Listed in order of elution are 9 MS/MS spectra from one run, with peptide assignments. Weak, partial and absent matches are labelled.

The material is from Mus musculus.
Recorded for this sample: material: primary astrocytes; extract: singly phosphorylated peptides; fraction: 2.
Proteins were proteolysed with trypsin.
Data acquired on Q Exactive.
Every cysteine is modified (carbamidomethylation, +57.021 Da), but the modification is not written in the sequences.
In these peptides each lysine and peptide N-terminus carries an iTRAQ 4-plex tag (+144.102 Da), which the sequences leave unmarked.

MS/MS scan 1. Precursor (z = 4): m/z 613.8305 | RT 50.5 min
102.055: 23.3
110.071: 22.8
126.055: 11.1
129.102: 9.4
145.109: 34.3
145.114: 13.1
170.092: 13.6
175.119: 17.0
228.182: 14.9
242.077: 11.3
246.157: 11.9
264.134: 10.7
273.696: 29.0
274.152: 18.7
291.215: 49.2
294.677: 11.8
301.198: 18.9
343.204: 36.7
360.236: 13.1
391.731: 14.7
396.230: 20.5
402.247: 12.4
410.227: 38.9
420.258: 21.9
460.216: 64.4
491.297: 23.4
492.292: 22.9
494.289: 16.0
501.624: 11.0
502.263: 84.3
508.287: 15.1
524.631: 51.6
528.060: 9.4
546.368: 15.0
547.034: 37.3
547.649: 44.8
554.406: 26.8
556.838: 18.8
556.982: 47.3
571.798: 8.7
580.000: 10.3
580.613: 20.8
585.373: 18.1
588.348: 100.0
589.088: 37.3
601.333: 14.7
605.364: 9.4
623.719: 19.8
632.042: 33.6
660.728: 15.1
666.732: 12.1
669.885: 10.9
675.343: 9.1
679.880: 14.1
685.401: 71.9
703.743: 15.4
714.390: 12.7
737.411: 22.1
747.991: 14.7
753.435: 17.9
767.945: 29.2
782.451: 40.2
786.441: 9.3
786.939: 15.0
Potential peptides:
- EADSKPVSQKS(+79.97)PPPAEK via the M+1 peak, probability 80%
- EADSKPVS(+79.97)QKSPPPAEK via the M+1 peak, probability 20%
Localization is not certain.
What each peak is (first sequence):
102.055: 23.3 immonium E
110.071: 22.8 ?
126.055: 11.1 ?
129.102: 9.4 ?
145.109: 34.3 whole tag
145.114: 13.1 ?
170.092: 13.6 ?
175.119: 17.0 ?
228.182: 14.9 ?
242.077: 11.3 ?
246.157: 11.9 a1
264.134: 10.7 ?
273.696: 29.0 ?
274.152: 18.7 b1
291.215: 49.2 y1
294.677: 11.8 y4^2
301.198: 18.9 ?
343.204: 36.7 y5^2
360.236: 13.1 internal SK
391.731: 14.7 y6^2
396.230: 20.5 ?
402.247: 12.4 y2-H2O
410.227: 38.9 b5^2
420.258: 21.9 y2
460.216: 64.4 b3
491.297: 23.4 y3
492.292: 22.9 ?
494.289: 16.0 ?
501.624: 11.0 b10^3
502.263: 84.3 ?
508.287: 15.1 b7^2
524.631: 51.6 ?
528.060: 9.4 ?
546.368: 15.0 ?
547.034: 37.3 ?
547.649: 44.8 ?
554.406: 26.8 ?
556.838: 18.8 ?
556.982: 47.3 ?
571.798: 8.7 ?
580.000: 10.3 ?
580.613: 20.8 ?
585.373: 18.1 ?
588.348: 100.0 y4
589.088: 37.3 prec-H3PO4^4
601.333: 14.7 ?
605.364: 9.4 ?
623.719: 19.8 ?
632.042: 33.6 ?
660.728: 15.1 ?
666.732: 12.1 ?
669.885: 10.9 y10-H3PO4^2
675.343: 9.1 ?
679.880: 14.1 ?
685.401: 71.9 y5
703.743: 15.4 ?
714.390: 12.7 ?
737.411: 22.1 ?
747.991: 14.7 ?
753.435: 17.9 ?
767.945: 29.2 y12-H3PO4^2
782.451: 40.2 y6
786.441: 9.3 b11-H3PO4^2
786.939: 15.0 b11-H3PO4^2 13C

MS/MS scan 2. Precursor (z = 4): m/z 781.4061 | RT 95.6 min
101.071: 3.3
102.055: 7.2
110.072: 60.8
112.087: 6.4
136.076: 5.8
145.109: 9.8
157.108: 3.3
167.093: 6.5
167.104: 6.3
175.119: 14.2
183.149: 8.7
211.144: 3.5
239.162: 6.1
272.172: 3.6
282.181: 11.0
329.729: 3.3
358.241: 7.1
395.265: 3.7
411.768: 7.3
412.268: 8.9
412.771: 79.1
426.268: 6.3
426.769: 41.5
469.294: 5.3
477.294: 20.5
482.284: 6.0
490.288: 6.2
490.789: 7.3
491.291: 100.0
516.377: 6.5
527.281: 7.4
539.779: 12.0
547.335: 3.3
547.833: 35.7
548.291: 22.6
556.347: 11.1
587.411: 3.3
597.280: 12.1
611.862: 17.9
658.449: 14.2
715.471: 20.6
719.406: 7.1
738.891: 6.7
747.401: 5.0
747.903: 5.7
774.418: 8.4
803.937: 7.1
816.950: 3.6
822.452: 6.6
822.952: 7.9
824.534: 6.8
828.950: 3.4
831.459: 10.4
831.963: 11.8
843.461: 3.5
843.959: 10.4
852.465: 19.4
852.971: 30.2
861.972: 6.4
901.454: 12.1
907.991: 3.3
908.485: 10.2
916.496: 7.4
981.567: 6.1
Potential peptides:
- KVAAGHELQPLAIVDQRPSS(+79.97)RASS(+79.97)R via the M+1 peak, probability 20%
- KVAAGHELQPLAIVDQRPS(+79.97)SRASS(+79.97)R via the M+1 peak, probability 15%
- KVAAGHELQPLAIVDQRPSSRAS(+79.97)S(+79.97)R via the M+1 peak, probability 15%
- KVAAGHELQPLAIVDQRPSS(+79.97)RAS(+79.97)SR via the M+1 peak, probability 10%
Localization is not certain.
What each peak is (first sequence):
101.071: 3.3 immonium Q
102.055: 7.2 immonium E
110.072: 60.8 immonium H
112.087: 6.4 immonium R-NH3
136.076: 5.8 ?
145.109: 9.8 whole tag
157.108: 3.3 y1-H2O
167.093: 6.5 ?
167.104: 6.3 ?
175.119: 14.2 y1
183.149: 8.7 internal PL-CO
211.144: 3.5 internal PL
239.162: 6.1 ?
272.172: 3.6 ?
282.181: 11.0 internal PLA
329.729: 3.3 b4^2
358.241: 7.1 b5^2
395.265: 3.7 internal PLAI
411.768: 7.3 ?
412.268: 8.9 ?
412.771: 79.1 ?
426.268: 6.3 ?
426.769: 41.5 b6^2
469.294: 5.3 ?
477.294: 20.5 ?
482.284: 6.0 b7-H2O^2
490.288: 6.2 ?
490.789: 7.3 ?
491.291: 100.0 b7^2
516.377: 6.5 b2
527.281: 7.4 ?
539.779: 12.0 ?
547.335: 3.3 ?
547.833: 35.7 b8^2
548.291: 22.6 ?
556.347: 11.1 ?
587.411: 3.3 b3
597.280: 12.1 y10-H3PO4^2
611.862: 17.9 b9^2
658.449: 14.2 b4
715.471: 20.6 b5
719.406: 7.1 ?
738.891: 6.7 ?
747.401: 5.0 ?
747.903: 5.7 ?
774.418: 8.4 ?
803.937: 7.1 ?
816.950: 3.6 ?
822.452: 6.6 ?
822.952: 7.9 ?
824.534: 6.8 ?
828.950: 3.4 ?
831.459: 10.4 ?
831.963: 11.8 ?
843.461: 3.5 ?
843.959: 10.4 ?
852.465: 19.4 ?
852.971: 30.2 ?
861.972: 6.4 ?
901.454: 12.1 y16-H3PO4^2
907.991: 3.3 ?
908.485: 10.2 ?
916.496: 7.4 ?
981.567: 6.1 b7

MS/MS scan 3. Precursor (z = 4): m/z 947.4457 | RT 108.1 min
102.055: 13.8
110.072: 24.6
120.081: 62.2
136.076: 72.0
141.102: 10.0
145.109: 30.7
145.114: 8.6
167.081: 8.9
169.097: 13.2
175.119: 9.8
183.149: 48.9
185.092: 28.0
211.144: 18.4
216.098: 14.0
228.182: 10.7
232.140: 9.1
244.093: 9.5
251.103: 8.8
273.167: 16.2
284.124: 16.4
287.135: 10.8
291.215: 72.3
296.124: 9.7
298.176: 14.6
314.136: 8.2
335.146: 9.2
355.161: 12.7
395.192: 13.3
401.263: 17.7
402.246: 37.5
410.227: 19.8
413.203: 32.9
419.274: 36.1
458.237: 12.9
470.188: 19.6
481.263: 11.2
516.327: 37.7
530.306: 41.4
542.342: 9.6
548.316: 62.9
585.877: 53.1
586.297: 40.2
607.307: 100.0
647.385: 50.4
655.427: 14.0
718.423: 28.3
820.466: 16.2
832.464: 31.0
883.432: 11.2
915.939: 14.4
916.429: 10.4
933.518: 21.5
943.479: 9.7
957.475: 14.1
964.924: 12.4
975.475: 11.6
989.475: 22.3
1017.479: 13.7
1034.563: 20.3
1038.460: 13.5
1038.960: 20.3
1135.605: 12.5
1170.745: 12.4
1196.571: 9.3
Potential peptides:
- QHAGS(+79.97)PPTDM(+15.99)RPAPTSGFPISDYTTTNAVEQK via the M+1 peak, probability 98%
Calculated monoisotopic mass: 3784.7648 Da
What each peak is:
102.055: 13.8 immonium E
110.072: 24.6 immonium H
120.081: 62.2 immonium F
136.076: 72.0 immonium Y
141.102: 10.0 internal PA-CO
145.109: 30.7 whole tag
145.114: 8.6 ?
167.081: 8.9 ?
169.097: 13.2 internal PA
175.119: 9.8 ?
183.149: 48.9 internal PI-CO
185.092: 28.0 ?
211.144: 18.4 internal PI
216.098: 14.0 internal TN
228.182: 10.7 ?
232.140: 9.1 ?
244.093: 9.5 ?
251.103: 8.8 ?
273.167: 16.2 b1
284.124: 16.4 ?
287.135: 10.8 internal TNA
291.215: 72.3 y1
296.124: 9.7 internal PTD-H2O
298.176: 14.6 internal PIS
314.136: 8.2 internal PTD
335.146: 9.2 ?
355.161: 12.7 ?
395.192: 13.3 ?
401.263: 17.7 y2-H2O
402.246: 37.5 y2-NH3
410.227: 19.8 b2
413.203: 32.9 internal PISD
419.274: 36.1 y2
458.237: 12.9 ?
470.188: 19.6 ?
481.263: 11.2 b3
516.327: 37.7 ?
530.306: 41.4 y3-H2O
542.342: 9.6 ?
548.316: 62.9 y3
585.877: 53.1 ?
586.297: 40.2 ?
607.307: 100.0 b5-H3PO4
647.385: 50.4 y4
655.427: 14.0 ?
718.423: 28.3 y5
820.466: 16.2 ?
832.464: 31.0 y6
883.432: 11.2 ?
915.939: 14.4 b17-H3PO4^2
916.429: 10.4 ?
933.518: 21.5 y7
943.479: 9.7 ?
957.475: 14.1 ?
964.924: 12.4 b17^2
975.475: 11.6 ?
989.475: 22.3 b18-H3PO4^2
1017.479: 13.7 b9-H3PO4
1034.563: 20.3 y8
1038.460: 13.5 b18^2
1038.960: 20.3 b18^2 13C
1135.605: 12.5 y9
1170.745: 12.4 ?
1196.571: 9.3 ?

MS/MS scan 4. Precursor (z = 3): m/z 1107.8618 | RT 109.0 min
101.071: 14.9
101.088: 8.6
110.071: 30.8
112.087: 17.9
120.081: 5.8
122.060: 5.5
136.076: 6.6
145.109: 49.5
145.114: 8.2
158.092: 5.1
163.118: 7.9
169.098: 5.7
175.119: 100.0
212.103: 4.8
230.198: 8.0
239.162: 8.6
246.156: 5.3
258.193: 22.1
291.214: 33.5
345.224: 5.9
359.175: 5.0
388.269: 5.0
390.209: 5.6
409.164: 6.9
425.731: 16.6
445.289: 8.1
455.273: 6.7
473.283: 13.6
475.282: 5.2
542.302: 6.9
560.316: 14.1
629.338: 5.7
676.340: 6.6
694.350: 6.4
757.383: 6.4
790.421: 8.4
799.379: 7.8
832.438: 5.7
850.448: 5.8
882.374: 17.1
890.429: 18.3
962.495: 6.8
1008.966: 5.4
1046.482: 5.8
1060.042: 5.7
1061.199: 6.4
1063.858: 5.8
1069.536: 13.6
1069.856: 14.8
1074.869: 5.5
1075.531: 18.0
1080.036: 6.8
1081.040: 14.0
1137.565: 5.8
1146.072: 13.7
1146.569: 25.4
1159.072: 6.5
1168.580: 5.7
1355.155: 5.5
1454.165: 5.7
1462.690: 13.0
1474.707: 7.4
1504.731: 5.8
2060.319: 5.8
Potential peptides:
- LSQSSQDSS(+79.97)PVRNLPSFGTEEPAYSTRR via the M+1 peak, probability 55%
- LSQSSQDS(+79.97)SPVRNLPSFGTEEPAYSTRR via the M+1 peak, probability 30%
Localization is not certain.
What each peak is (first sequence):
101.071: 14.9 immonium Q
101.088: 8.6 ?
110.071: 30.8 ?
112.087: 17.9 immonium R-NH3
120.081: 5.8 immonium F
122.060: 5.5 ?
136.076: 6.6 immonium Y
145.109: 49.5 whole tag
145.114: 8.2 ?
158.092: 5.1 y1-NH3
163.118: 7.9 ?
169.098: 5.7 ?
175.119: 100.0 y1
212.103: 4.8 ?
230.198: 8.0 a1
239.162: 8.6 ?
246.156: 5.3 ?
258.193: 22.1 b1
291.214: 33.5 ?
345.224: 5.9 b2
359.175: 5.0 ?
388.269: 5.0 ?
390.209: 5.6 ?
409.164: 6.9 ?
425.731: 16.6 y7^2
445.289: 8.1 a3
455.273: 6.7 b3-H2O
473.283: 13.6 b3
475.282: 5.2 ?
542.302: 6.9 b4-H2O
560.316: 14.1 b4
629.338: 5.7 b5-H2O
676.340: 6.6 internal PAYSTR
694.350: 6.4 ?
757.383: 6.4 b6-H2O
790.421: 8.4 ?
799.379: 7.8 y14^2
832.438: 5.7 y7-H2O
850.448: 5.8 y7
882.374: 17.1 ?
890.429: 18.3 b7
962.495: 6.8 ?
1008.966: 5.4 ?
1046.482: 5.8 b9-H3PO4
1060.042: 5.7 ?
1061.199: 6.4 ?
1063.858: 5.8 ?
1069.536: 13.6 ?
1069.856: 14.8 ?
1074.869: 5.5 prec-H3PO4^3
1075.531: 18.0 ?
1080.036: 6.8 y19-H2O^2
1081.040: 14.0 ?
1137.565: 5.8 ?
1146.072: 13.7 ?
1146.569: 25.4 ?
1159.072: 6.5 ?
1168.580: 5.7 ?
1355.155: 5.5 ?
1454.165: 5.7 ?
1462.690: 13.0 ?
1474.707: 7.4 ?
1504.731: 5.8 ?
2060.319: 5.8 ?

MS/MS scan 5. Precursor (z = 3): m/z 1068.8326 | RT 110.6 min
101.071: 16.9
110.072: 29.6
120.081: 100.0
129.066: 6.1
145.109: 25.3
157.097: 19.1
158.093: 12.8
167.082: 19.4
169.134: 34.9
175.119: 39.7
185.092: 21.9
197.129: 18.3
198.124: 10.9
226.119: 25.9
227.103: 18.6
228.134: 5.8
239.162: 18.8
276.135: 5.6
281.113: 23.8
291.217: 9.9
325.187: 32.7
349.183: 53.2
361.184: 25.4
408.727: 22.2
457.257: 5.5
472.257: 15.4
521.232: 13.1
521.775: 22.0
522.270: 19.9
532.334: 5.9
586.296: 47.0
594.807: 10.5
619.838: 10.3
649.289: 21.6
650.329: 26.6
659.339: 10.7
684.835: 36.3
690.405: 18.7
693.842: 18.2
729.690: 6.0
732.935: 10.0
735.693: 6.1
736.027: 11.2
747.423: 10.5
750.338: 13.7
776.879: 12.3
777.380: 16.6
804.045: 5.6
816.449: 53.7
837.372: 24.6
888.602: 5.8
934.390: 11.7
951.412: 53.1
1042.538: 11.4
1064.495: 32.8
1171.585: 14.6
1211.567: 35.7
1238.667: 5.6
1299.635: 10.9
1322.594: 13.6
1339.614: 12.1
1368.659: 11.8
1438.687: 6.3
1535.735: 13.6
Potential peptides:
- TN(+0.98)GKGSPEEQS(+79.97)PSPVQFINSTGAGDSSR via the M+1 peak, probability 90%
Calculated monoisotopic mass: 3202.4659 Da
What each peak is:
101.071: 16.9 immonium Q
110.072: 29.6 ?
120.081: 100.0 immonium F
129.066: 6.1 internal GA
145.109: 25.3 whole tag
157.097: 19.1 internal SP-CO
158.093: 12.8 y1-NH3
167.082: 19.4 internal SP-H2O
169.134: 34.9 internal PV-CO
175.119: 39.7 y1
185.092: 21.9 internal SP
197.129: 18.3 internal PV
198.124: 10.9 ?
226.119: 25.9 ?
227.103: 18.6 internal PE
228.134: 5.8 internal VQ
239.162: 18.8 ?
276.135: 5.6 internal QF
281.113: 23.8 ?
291.217: 9.9 ?
325.187: 32.7 internal PVQ
349.183: 53.2 y3
361.184: 25.4 b2
408.727: 22.2 b6-H2O^2
457.257: 5.5 b7-H2O^2
472.257: 15.4 internal PVQF
521.232: 13.1 y5
521.775: 22.0 b8-H2O^2
522.270: 19.9 b8-NH3^2
532.334: 5.9 ?
586.296: 47.0 b9-H2O^2
594.807: 10.5 ?
619.838: 10.3 ?
649.289: 21.6 y7
650.329: 26.6 b10-H2O^2
659.339: 10.7 b10^2
684.835: 36.3 ?
690.405: 18.7 b4
693.842: 18.2 b11-H3PO4^2
729.690: 6.0 ?
732.935: 10.0 ?
735.693: 6.1 ?
736.027: 11.2 ?
747.423: 10.5 b5
750.338: 13.7 y8
776.879: 12.3 ?
777.380: 16.6 ?
804.045: 5.6 ?
816.449: 53.7 b6-H2O
837.372: 24.6 y9
888.602: 5.8 ?
934.390: 11.7 y10-NH3
951.412: 53.1 y10
1042.538: 11.4 b8-H2O
1064.495: 32.8 y11
1171.585: 14.6 b9-H2O
1211.567: 35.7 y12
1238.667: 5.6 ?
1299.635: 10.9 b10-H2O
1322.594: 13.6 y13-NH3
1339.614: 12.1 y13
1368.659: 11.8 ?
1438.687: 6.3 y14
1535.735: 13.6 y15

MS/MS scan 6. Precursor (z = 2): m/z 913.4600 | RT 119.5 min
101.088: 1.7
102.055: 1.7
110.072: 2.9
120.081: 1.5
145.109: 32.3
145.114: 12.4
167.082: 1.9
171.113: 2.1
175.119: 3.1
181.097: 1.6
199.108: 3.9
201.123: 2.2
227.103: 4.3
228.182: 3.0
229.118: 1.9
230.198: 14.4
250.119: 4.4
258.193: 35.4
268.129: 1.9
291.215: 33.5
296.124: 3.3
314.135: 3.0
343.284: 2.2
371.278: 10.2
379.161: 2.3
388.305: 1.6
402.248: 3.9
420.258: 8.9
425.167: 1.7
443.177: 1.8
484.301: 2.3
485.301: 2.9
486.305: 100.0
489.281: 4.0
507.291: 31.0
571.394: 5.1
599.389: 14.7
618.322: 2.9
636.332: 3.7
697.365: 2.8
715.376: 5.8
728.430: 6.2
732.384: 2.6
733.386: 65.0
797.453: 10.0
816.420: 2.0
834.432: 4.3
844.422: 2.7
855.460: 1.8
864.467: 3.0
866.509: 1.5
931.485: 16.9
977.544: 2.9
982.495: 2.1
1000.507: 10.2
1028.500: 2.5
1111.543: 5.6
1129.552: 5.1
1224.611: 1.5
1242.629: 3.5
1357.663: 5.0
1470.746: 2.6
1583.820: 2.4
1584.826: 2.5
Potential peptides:
- LIDLESPT(+79.97)PESQ(+0.98)K, probability 55%
What each peak is:
101.088: 1.7 ?
102.055: 1.7 immonium E
110.072: 2.9 ?
120.081: 1.5 ?
145.109: 32.3 whole tag
145.114: 12.4 ?
167.082: 1.9 ?
171.113: 2.1 ?
175.119: 3.1 ?
181.097: 1.6 ?
199.108: 3.9 internal PE-CO
201.123: 2.2 internal ID-CO
227.103: 4.3 internal PE
228.182: 3.0 ?
229.118: 1.9 internal ID
230.198: 14.4 a1
250.119: 4.4 ?
258.193: 35.4 b1
268.129: 1.9 ?
291.215: 33.5 y1
296.124: 3.3 internal ESP-H2O
314.135: 3.0 internal ESP
343.284: 2.2 a2
371.278: 10.2 b2
379.161: 2.3 ?
388.305: 1.6 ?
402.248: 3.9 y2-H2O
420.258: 8.9 y2
425.167: 1.7 ?
443.177: 1.8 internal PESQ(+0.98)
484.301: 2.3 ?
485.301: 2.9 ?
486.305: 100.0 b3
489.281: 4.0 y3-H2O
507.291: 31.0 y3
571.394: 5.1 a4
599.389: 14.7 b4
618.322: 2.9 y4-H2O
636.332: 3.7 y4
697.365: 2.8 ?
715.376: 5.8 y5-H2O
728.430: 6.2 b5
732.384: 2.6 ?
733.386: 65.0 y5
797.453: 10.0 b6-H2O
816.420: 2.0 y6-H3PO4
834.432: 4.3 ?
844.422: 2.7 ?
855.460: 1.8 ?
864.467: 3.0 prec-H3PO4^2
866.509: 1.5 ?
931.485: 16.9 ?
977.544: 2.9 ?
982.495: 2.1 ?
1000.507: 10.2 y8-H3PO4
1028.500: 2.5 ?
1111.543: 5.6 ?
1129.552: 5.1 y9-H3PO4
1224.611: 1.5 ?
1242.629: 3.5 y10-H3PO4
1357.663: 5.0 y11-H3PO4
1470.746: 2.6 y12-H3PO4
1583.820: 2.4 ?
1584.826: 2.5 ?

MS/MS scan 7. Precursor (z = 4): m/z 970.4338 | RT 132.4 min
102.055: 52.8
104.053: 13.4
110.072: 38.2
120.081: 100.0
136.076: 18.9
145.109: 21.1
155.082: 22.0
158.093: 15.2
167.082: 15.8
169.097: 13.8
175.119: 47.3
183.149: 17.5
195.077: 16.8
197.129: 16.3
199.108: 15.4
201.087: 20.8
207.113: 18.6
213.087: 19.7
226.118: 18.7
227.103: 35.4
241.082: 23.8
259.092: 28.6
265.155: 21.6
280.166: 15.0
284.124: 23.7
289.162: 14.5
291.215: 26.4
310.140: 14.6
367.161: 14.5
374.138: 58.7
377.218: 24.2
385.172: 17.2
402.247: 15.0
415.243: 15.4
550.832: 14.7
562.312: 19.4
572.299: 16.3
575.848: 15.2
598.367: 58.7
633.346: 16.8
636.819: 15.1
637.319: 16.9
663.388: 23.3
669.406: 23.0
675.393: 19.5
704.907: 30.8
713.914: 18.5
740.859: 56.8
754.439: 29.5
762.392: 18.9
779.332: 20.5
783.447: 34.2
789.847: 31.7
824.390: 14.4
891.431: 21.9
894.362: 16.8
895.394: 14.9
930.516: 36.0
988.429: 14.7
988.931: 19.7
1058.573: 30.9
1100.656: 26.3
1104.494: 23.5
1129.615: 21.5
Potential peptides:
- GVNFAEEPM(+15.99)RS(+79.97)DSENGEEEEAAEAGAFNAPVINR via the M+2 peak, probability 35%
- GVNFAEEPM(+15.99)RSDS(+79.97)ENGEEEEAAEAGAFNAPVINR via the M+2 peak, probability 35%
- GVNFAEEPM(+15.99)RS(+79.97)DSEN(+0.98)GEEEEAAEAGAFNAPVINR via the M+1 peak, probability 20%
What each peak is (first sequence):
102.055: 52.8 immonium E
104.053: 13.4 immonium M
110.072: 38.2 ?
120.081: 100.0 immonium F
136.076: 18.9 ?
145.109: 21.1 whole tag
155.082: 22.0 ?
158.093: 15.2 y1-NH3
167.082: 15.8 ?
169.097: 13.8 ?
175.119: 47.3 y1
183.149: 17.5 ?
195.077: 16.8 ?
197.129: 16.3 ?
199.108: 15.4 ?
201.087: 20.8 ?
207.113: 18.6 ?
213.087: 19.7 ?
226.118: 18.7 ?
227.103: 35.4 ?
241.082: 23.8 ?
259.092: 28.6 ?
265.155: 21.6 ?
280.166: 15.0 ?
284.124: 23.7 ?
289.162: 14.5 y2
291.215: 26.4 ?
310.140: 14.6 ?
367.161: 14.5 ?
374.138: 58.7 internal EPM(+15.99)
377.218: 24.2 ?
385.172: 17.2 ?
402.247: 15.0 y3
415.243: 15.4 b3
550.832: 14.7 ?
562.312: 19.4 b4
572.299: 16.3 ?
575.848: 15.2 ?
598.367: 58.7 y5
633.346: 16.8 b5
636.819: 15.1 ?
637.319: 16.9 ?
663.388: 23.3 ?
669.406: 23.0 y6
675.393: 19.5 ?
704.907: 30.8 ?
713.914: 18.5 ?
740.859: 56.8 ?
754.439: 29.5 ?
762.392: 18.9 b6
779.332: 20.5 ?
783.447: 34.2 y7
789.847: 31.7 ?
824.390: 14.4 ?
891.431: 21.9 b7
894.362: 16.8 ?
895.394: 14.9 ?
930.516: 36.0 y8
988.429: 14.7 ?
988.931: 19.7 ?
1058.573: 30.9 y10
1100.656: 26.3 ?
1104.494: 23.5 ?
1129.615: 21.5 y11

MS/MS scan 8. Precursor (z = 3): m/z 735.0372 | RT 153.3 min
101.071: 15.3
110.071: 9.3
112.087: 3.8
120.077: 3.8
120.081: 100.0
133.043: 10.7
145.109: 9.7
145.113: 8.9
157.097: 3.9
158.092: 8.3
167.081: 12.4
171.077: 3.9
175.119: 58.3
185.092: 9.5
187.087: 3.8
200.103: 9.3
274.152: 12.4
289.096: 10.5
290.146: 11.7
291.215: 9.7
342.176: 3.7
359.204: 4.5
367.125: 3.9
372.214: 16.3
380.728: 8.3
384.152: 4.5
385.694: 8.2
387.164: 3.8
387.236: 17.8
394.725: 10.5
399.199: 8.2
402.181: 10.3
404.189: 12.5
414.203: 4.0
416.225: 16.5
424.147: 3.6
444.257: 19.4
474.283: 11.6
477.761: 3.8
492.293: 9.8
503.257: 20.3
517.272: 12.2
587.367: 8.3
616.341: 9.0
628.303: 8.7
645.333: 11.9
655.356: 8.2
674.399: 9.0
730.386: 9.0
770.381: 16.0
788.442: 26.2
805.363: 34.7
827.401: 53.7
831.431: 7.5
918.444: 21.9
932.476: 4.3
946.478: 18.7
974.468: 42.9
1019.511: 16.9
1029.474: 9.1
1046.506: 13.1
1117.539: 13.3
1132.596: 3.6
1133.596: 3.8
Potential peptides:
- LFSLS(+79.97)NPSLSTTNLSGPSR via the M+1 peak, probability 90%
- LFS(+79.97)LSNPSLSTTNLSGPSR via the M+1 peak, probability 5%
Localization is not certain.
Calculated monoisotopic mass: 2201.0851 Da
What each peak is (first sequence):
101.071: 15.3 ?
110.071: 9.3 ?
112.087: 3.8 immonium R-NH3
120.077: 3.8 ?
120.081: 100.0 immonium F
133.043: 10.7 ?
145.109: 9.7 whole tag
145.113: 8.9 ?
157.097: 3.9 ?
158.092: 8.3 y1-NH3
167.081: 12.4 ?
171.077: 3.9 ?
175.119: 58.3 y1
185.092: 9.5 ?
187.087: 3.8 ?
200.103: 9.3 y4-NH3^2
274.152: 12.4 ?
289.096: 10.5 ?
290.146: 11.7 ?
291.215: 9.7 ?
342.176: 3.7 y3-NH3
359.204: 4.5 y3
367.125: 3.9 ?
372.214: 16.3 ?
380.728: 8.3 ?
384.152: 4.5 ?
385.694: 8.2 ?
387.164: 3.8 ?
387.236: 17.8 ?
394.725: 10.5 ?
399.199: 8.2 y4-NH3
402.181: 10.3 ?
404.189: 12.5 ?
414.203: 4.0 ?
416.225: 16.5 y4
424.147: 3.6 ?
444.257: 19.4 ?
474.283: 11.6 b3-H2O
477.761: 3.8 ?
492.293: 9.8 b3
503.257: 20.3 y5
517.272: 12.2 ?
587.367: 8.3 b4-H2O
616.341: 9.0 y6
628.303: 8.7 ?
645.333: 11.9 ?
655.356: 8.2 ?
674.399: 9.0 b5-H3PO4
730.386: 9.0 y7
770.381: 16.0 ?
788.442: 26.2 b6-H3PO4
805.363: 34.7 ?
827.401: 53.7 ?
831.431: 7.5 y8
918.444: 21.9 ?
932.476: 4.3 y9
946.478: 18.7 ?
974.468: 42.9 ?
1019.511: 16.9 y10
1029.474: 9.1 ?
1046.506: 13.1 ?
1117.539: 13.3 ?
1132.596: 3.6 y11
1133.596: 3.8 y11 13C

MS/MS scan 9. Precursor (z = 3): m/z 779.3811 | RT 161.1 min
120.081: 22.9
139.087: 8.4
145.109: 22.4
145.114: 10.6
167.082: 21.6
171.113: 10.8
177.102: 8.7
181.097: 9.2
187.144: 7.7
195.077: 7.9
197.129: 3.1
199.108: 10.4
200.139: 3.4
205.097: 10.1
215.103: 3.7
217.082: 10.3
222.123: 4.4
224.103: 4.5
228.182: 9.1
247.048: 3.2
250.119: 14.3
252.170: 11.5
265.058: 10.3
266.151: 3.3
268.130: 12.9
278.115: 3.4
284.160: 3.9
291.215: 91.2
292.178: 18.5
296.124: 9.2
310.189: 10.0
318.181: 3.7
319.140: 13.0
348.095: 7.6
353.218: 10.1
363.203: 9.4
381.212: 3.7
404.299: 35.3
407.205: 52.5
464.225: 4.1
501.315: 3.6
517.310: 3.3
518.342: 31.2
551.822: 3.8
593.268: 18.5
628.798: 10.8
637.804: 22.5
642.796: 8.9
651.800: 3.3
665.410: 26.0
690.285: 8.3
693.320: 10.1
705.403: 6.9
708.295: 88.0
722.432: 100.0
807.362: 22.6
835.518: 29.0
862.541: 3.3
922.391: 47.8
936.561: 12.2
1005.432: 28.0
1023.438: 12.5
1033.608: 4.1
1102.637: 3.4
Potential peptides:
- FN(+0.98)GEDVDT(+79.97)ISPTLGFNIK, probability 90%
Calculated monoisotopic mass: 2335.1228 Da
What each peak is:
120.081: 22.9 immonium F
139.087: 8.4 ?
145.109: 22.4 whole tag
145.114: 10.6 ?
167.082: 21.6 ?
171.113: 10.8 internal LG
177.102: 8.7 internal GF-CO
181.097: 9.2 internal PT-H2O
187.144: 7.7 ?
195.077: 7.9 ?
197.129: 3.1 ?
199.108: 10.4 internal PT
200.139: 3.4 ?
205.097: 10.1 internal GF
215.103: 3.7 internal DV
217.082: 10.3 ?
222.123: 4.4 ?
224.103: 4.5 ?
228.182: 9.1 ?
247.048: 3.2 ?
250.119: 14.3 ?
252.170: 11.5 ?
265.058: 10.3 ?
266.151: 3.3 ?
268.130: 12.9 ?
278.115: 3.4 ?
284.160: 3.9 ?
291.215: 91.2 y1
292.178: 18.5 b1
296.124: 9.2 ?
310.189: 10.0 ?
318.181: 3.7 internal LGF
319.140: 13.0 internal GFN
348.095: 7.6 ?
353.218: 10.1 ?
363.203: 9.4 ?
381.212: 3.7 ?
404.299: 35.3 y2
407.205: 52.5 b2
464.225: 4.1 b3
501.315: 3.6 y3-NH3
517.310: 3.3 y8^2
518.342: 31.2 y3
551.822: 3.8 y9-H2O^2
593.268: 18.5 b4
628.798: 10.8 ?
637.804: 22.5 ?
642.796: 8.9 ?
651.800: 3.3 ?
665.410: 26.0 y4
690.285: 8.3 b5-H2O
693.320: 10.1 ?
705.403: 6.9 y5-NH3
708.295: 88.0 b5
722.432: 100.0 y5
807.362: 22.6 b6
835.518: 29.0 y6
862.541: 3.3 ?
922.391: 47.8 b7
936.561: 12.2 y7
1005.432: 28.0 b8-H3PO4
1023.438: 12.5 ?
1033.608: 4.1 y8
1102.637: 3.4 y9-H2O